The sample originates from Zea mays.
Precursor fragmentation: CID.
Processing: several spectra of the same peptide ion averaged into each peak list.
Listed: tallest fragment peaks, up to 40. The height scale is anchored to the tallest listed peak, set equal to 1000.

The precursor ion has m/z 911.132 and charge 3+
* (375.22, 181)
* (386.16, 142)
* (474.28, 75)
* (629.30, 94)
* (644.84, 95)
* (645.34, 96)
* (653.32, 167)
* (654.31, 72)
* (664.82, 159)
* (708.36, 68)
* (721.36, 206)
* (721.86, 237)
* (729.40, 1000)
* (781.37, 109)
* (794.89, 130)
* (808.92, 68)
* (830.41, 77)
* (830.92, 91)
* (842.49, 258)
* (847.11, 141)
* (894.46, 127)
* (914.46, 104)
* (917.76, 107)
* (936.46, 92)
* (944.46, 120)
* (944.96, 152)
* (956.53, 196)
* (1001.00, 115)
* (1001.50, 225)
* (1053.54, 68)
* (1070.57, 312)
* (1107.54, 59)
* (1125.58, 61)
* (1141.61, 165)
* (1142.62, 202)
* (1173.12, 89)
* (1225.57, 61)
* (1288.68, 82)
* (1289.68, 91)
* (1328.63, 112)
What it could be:
  SSPNPGLQITDFALFAN(+0.98)N(+0.98)LPSAVVEK (confidence 85%)
  SSPN(+0.98)PGLQ(+0.98)ITDFALFANNLPSAVVEK (confidence 5%)
Positional isomers that this scan does not fully resolve.
PTMs: deamidation on N17 and deamidation on N18
Cleavages seen: 9 of 25
Identified fragments under the best match:
m/z 375.22: y3
m/z 474.28: y4
m/z 729.40: y7
m/z 842.49: y8
m/z 386.16: b4
m/z 653.32: b7
m/z 781.37: b8
m/z 894.46: b9
m/z 1328.63: b13
m/z 654.31: b7 isotope